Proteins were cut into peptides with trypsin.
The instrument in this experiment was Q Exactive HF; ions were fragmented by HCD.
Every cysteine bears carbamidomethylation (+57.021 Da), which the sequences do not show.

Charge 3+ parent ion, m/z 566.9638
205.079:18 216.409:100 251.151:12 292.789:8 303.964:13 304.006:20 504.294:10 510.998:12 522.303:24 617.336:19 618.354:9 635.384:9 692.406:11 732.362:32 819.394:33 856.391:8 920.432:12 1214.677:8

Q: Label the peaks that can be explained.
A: y5 (617.336), y6 +D (732.362), y7 +S (819.394), y8 +T (920.432), b2 +HL (251.151), b5 +VTA (522.303), b6 +L (635.384), b7 +G (692.406), b5-H2O (504.294)

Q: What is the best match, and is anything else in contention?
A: HLVTALGSTSDSQNLR
Confidence: very high, 99%
Next best: none in contention

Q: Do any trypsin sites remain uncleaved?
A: Zero missed sites.